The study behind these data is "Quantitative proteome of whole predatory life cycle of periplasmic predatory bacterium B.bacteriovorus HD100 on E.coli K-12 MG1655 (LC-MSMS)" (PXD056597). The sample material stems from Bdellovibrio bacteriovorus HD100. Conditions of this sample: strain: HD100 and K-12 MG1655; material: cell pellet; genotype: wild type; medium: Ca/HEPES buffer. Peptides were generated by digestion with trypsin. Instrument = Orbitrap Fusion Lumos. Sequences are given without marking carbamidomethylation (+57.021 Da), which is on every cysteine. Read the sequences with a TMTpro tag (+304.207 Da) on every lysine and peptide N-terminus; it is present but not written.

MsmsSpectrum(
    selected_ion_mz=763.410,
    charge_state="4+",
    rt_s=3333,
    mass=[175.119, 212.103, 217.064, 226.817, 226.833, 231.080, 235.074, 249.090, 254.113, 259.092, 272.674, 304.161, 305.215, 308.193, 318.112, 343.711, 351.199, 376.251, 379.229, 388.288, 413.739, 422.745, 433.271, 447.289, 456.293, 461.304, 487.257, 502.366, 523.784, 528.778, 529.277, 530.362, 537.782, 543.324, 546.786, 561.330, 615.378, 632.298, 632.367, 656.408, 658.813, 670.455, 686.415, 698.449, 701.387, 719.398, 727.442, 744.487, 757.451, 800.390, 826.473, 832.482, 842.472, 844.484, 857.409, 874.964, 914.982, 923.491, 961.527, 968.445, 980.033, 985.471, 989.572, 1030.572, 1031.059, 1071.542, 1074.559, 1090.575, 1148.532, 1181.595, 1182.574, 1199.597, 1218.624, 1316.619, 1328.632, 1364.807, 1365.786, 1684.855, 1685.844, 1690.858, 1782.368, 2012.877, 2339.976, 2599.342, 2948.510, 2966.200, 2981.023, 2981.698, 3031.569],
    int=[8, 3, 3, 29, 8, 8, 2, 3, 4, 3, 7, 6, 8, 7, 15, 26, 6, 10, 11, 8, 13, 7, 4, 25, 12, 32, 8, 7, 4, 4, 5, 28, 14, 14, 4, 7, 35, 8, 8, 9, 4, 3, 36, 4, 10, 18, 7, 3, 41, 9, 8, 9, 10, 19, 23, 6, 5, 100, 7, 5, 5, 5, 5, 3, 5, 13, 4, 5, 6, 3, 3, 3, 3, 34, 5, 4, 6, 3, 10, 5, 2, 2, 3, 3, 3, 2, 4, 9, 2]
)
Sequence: AAPAAASM[+15.9949]TIPKPAYQGPAGAAEER
Estimated probability: 0.99
Alternative assignments: n/a
PTMs: oxidation on M8 | Bonds covered: 17 of 24 | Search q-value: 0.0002 | Neutral mass: 3049.611 Da | Stretches of unproven order: P3-A4, M8-T9, P13-A14, P18-A19, G20-E23
Interpreted peaks: 175.12: y1, 217.06: internal-SM[+15.9949]-H2O, 231.08: internal-M[+15.9949]T-H2O, 235.07: internal-SM[+15.9949], 249.09: internal-M[+15.9949]T, 259.09: internal-EE, 304.16: y2, 305.22: intact tag, 376.25: b1, 447.29: b2, 502.37: internal-PK-CO, 530.36: internal-PK, 615.38: b4, 632.30: y6, 658.81: y13++, 686.42: b5, 698.45: internal-PKPA, 757.45: b6, 800.39: y8, 826.47: b7-H2O, 844.48: b7, 857.41: y9, 874.96: y14++, 914.98: y15-NH3++, 923.49: y15++, 968.45: y10-NH3, 980.03: y16++, 985.47: y10, 989.57: internal-PKPAYQ, 1074.56: b9-H2O, 1148.53: y11, 1218.62: y21++, 1316.62: y13